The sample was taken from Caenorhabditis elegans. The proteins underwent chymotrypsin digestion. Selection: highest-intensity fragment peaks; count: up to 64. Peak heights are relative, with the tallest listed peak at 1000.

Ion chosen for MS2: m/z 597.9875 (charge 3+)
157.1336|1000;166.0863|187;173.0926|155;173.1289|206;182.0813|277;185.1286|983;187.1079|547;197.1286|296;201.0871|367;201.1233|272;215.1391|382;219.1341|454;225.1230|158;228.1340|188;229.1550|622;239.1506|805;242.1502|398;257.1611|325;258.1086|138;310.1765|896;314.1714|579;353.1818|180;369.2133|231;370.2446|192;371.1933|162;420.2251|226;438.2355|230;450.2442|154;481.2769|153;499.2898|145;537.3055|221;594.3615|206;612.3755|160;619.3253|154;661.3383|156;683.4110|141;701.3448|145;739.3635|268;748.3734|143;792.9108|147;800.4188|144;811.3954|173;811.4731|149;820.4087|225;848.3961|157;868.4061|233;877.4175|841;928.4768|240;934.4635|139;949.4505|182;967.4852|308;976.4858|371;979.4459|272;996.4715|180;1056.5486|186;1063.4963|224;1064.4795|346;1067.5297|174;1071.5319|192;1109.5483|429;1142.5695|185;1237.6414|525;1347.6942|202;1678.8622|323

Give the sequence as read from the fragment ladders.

Precursor m/z 597.9875 at 3+ works out to 1790.941 Da neutral mass.

Stepping through the y ions from the C-terminus, beginning from water plus a proton (19.018):
y1 182.0813: +163.0635 = Y
y2 310.1765: +128.0952 = K
y3 438.2355: +128.0590 = Q
y4 537.3055: +99.0700 = V
y6 739.3635: +202.0580 = a gap that fits A + M, or D + S (order open)
y7 868.4061: +129.0426 = E
y8 996.4715: +128.0654 = Q
y9 1109.5483: +113.0768 = L/I
y10 1237.6414: +128.0931 = K
y? 1678.8622: +441.2208 = a gap, not read here
Subtracting the last y ion from MH+: 113.09 = L/I

Starting from a proton (1.007), the b series reads from the N-terminus:
b2 185.1286: +184.1213 = a gap that fits A + L/I (order open)
b3 314.1714: +129.0428 = E
b? 683.4110: +369.2396 = a gap, not read here

The complement of y 1678.8622 lies 71.04 from b 185.1286: A
The complement of y 1237.6414 lies 241.14 from b 314.1714: a gap that fits L/I + Q (order open)

Combined: LAE[gap 241.14]KLQE[gap 202.0580]VQKY. These steps give only the mass of each gap. Any L could be I.

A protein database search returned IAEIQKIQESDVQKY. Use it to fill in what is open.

The gap of 241.14 is IQ, calculated 241.143.
The gap of 202.0580 is SD, calculated 202.059.
Whole peptide: calculated 1790.941 Da, measured 1790.941.

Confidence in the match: very high, 99%
Ions assigned: 157.13: a2, 182.08: y1, 185.13: b2, 310.18: y2, 314.17: b3, 353.18: internal-EIQ-H2O, 370.24: internal-IQK, 371.19: internal-EIQ, 420.23: y3-H2O, 438.24: y3, 499.29: internal-EIQK, 537.31: y4, 619.33: y10++, 683.41: b6, 739.36: y6, 868.41: y7, 979.45: y8-NH3, 996.47: y8, 1109.55: y9, 1237.64: y10, 1347.69: y11-H2O, 1678.86: y14